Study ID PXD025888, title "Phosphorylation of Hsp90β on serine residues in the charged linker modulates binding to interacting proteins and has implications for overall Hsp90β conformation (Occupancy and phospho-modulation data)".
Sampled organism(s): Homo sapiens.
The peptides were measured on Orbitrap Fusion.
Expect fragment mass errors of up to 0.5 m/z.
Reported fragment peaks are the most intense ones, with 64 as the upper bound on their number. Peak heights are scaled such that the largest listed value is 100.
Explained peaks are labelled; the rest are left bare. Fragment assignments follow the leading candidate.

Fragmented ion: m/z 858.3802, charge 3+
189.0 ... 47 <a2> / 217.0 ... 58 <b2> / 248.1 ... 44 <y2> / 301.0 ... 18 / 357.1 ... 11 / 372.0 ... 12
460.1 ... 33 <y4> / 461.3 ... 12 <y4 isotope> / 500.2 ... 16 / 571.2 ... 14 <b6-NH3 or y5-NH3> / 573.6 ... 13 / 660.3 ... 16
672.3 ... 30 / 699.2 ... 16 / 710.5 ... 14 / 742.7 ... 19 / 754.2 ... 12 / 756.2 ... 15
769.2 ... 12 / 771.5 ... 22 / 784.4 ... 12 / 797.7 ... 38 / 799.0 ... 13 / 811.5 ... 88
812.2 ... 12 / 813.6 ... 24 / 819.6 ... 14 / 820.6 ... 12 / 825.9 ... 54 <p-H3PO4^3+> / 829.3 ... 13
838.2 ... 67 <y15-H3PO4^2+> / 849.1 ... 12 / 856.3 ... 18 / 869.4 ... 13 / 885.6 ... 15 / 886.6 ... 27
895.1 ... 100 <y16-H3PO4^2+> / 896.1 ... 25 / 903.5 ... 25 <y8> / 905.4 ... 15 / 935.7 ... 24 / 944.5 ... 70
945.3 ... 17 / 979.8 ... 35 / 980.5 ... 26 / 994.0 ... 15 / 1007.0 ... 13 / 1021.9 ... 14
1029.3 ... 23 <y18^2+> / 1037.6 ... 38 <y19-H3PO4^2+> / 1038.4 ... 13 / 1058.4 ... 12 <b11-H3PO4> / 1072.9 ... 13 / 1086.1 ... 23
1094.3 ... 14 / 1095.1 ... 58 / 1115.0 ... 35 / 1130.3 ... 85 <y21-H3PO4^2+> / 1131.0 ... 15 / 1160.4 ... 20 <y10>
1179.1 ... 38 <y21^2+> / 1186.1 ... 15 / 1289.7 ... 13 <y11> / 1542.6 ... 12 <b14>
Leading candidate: SEANDAVNS(+79.97)STKEEKGEEKPDTK [about even, 50%]; or SEANDAVNSS(+79.97)TKEEKGEEKPDTK [about even, 40%]; or SEANDAVNSST(+79.97)KEEKGEEKPDTK [less likely, 10%]
Localization is not certain.
Source protein: Protein CASC3 (CASC3, O15234); Location: 117-139; Protein's organism: Homo sapiens; Neutral mass: 2572.119 Da